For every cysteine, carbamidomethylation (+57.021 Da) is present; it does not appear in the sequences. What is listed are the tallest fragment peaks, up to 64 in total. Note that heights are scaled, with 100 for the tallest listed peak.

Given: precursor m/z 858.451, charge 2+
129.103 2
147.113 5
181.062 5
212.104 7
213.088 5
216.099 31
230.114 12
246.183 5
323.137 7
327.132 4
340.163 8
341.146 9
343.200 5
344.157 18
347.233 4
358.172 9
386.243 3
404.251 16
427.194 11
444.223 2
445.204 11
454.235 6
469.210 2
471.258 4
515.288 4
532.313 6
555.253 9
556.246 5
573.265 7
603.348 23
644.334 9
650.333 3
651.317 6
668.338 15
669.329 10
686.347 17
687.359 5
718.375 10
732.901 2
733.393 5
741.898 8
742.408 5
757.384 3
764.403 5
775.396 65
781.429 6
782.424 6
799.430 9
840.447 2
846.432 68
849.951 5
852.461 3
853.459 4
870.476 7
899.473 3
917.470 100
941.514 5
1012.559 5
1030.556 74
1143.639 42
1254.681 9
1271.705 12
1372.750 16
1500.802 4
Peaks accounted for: 147.113 -> y(1) | 246.183 -> y(2) | 347.233 -> y(3) | 404.251 -> y(4) | 532.313 -> y(5) | 603.348 -> y(6) | 718.375 -> y(7) | 775.396 -> y(8) | 846.432 -> y(9) | 917.470 -> y(10) | 1030.556 -> y(11) | 1143.639 -> y(12) | 1271.705 -> y(13) | 1372.750 -> y(14) | 1500.802 -> y(15) | 216.099 -> b(2) | 344.157 -> b(3) | 445.204 -> b(4) | 573.265 -> b(5) | 686.347 -> b(6) | 799.430 -> b(7) | 870.476 -> b(8) | 941.514 -> b(9) | 129.103 -> y(1)-H2O | 386.243 -> y(4)-H2O | 515.288 -> y(5)-NH3 | 757.384 -> y(8)-H2O | 899.473 -> y(10)-H2O | 1012.559 -> y(11)-H2O | 1254.681 -> y(13)-NH3 | 741.898 -> y(15)-H2O++ | 327.132 -> b(3)-NH3 | 427.194 -> b(4)-H2O | 555.253 -> b(5)-H2O | 556.246 -> b(5)-NH3 | 668.338 -> b(6)-H2O | 669.329 -> b(6)-NH3 | 781.429 -> b(7)-H2O | 852.461 -> b(8)-H2O | 849.951 -> precursor-NH3++ | 212.104 -> int. QT-H2O | 230.114 -> int. QT | 340.163 -> int. QQT-H2O | 343.200 -> int. TQL | 358.172 -> int. QQT | 471.258 -> int. QTQL
Peptide: SQQTQLLAAGDAQGTVK 99%
Mods: none | Chemical formula: C71H122N22O27 | Calculated monoisotopic mass: 1714.8850 Da | Bond coverage: 15 of 16 | Taxon: Homo sapiens | Residues the ladder does not order: S1-Q2

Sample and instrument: organism=Homo sapiens. Fragmented by HCD.